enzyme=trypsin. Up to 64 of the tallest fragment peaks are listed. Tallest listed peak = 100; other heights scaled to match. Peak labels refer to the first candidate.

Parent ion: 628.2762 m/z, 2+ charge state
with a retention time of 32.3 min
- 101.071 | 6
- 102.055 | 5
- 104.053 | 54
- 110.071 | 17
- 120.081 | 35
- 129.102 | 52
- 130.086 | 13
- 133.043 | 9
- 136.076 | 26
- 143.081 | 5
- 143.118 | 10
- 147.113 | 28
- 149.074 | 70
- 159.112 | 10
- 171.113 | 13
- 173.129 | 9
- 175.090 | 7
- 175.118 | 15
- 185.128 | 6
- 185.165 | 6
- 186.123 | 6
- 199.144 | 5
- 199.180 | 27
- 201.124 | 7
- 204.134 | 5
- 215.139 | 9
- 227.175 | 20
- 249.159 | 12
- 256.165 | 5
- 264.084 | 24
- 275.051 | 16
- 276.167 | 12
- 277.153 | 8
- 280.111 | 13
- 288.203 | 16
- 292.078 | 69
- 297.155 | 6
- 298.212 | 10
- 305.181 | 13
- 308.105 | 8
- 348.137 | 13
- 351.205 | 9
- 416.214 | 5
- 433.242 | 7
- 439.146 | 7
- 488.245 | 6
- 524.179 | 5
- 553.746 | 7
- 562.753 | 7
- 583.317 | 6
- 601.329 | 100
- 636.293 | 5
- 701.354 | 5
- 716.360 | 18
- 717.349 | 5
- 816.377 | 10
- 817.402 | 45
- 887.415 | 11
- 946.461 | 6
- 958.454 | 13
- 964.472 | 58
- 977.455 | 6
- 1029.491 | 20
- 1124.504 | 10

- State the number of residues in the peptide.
  11 residues.

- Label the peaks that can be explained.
  imm(Q) = 101.071, imm(M) = 104.053, imm(F) = 120.081, y1-H2O = 129.102, y1-NH3 = 130.086, imm(C(cam)) = 133.043, y1 = 147.113, a2 = 264.084, int(C[Carbamidomethyl]F-CO) = 280.111, b2 = 292.078, int(PAQ) = 297.155, y3 = 305.181, int(C[Carbamidomethyl]F) = 308.105, y4-NH3 = 416.214, y4 = 433.242, b3 = 439.146, int(C[Carbamidomethyl]FTD) = 524.179, y10-H2O++ = 553.746, y10++ = 562.753, y6-H2O = 583.317, y6 = 601.329, y7 = 716.360, y8 = 817.402, y9-H2O = 946.461, y9 = 964.472, y10 = 1124.504

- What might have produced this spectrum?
  MC[Carbamidomethyl]FTDPAQGTK
Posterior probability: 98%

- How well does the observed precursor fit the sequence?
  Theoretical m/z 628.2759; mass error +0.4 ppm.